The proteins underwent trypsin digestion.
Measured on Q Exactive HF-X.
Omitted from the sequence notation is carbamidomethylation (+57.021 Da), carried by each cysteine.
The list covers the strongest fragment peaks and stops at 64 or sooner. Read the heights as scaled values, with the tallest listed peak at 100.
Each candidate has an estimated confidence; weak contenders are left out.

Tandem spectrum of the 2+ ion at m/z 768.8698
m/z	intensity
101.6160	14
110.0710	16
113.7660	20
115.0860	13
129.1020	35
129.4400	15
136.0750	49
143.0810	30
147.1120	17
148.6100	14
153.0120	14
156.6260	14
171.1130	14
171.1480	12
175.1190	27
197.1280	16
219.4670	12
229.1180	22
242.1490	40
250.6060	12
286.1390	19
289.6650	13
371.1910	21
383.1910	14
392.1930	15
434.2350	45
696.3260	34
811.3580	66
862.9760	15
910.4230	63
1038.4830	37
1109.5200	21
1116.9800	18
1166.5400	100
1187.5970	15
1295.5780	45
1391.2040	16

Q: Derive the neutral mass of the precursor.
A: 1535.725 Da, where the mass equals 2 times (m/z − 1.00728).

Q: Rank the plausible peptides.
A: AAVEGAQVDFDTASR - very high

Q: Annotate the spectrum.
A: {"y11": 1166.5400, "y7": 811.3580, "y8": 910.4230, "y12": 1295.5780, "y4": 434.2350, "b3": 242.1490, "y9": 1038.4830, "y6": 696.3260, "b2": 143.0810, "y1": 175.1190, "int(VE)": 229.1180, "y10": 1109.5200, "b4": 371.1910, "int(VEG)": 286.1390, "int(AV)": 171.1130, "a2": 115.0860}

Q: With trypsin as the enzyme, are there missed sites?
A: Zero missed sites.

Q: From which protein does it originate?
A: Probable fatty oxidation protein FadB (fadB, O53872, Mycobacterium tuberculosis), residues 267 to 281.

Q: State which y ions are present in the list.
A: y1, y4, y6, y7, y8, y9, y10, y11 and y12.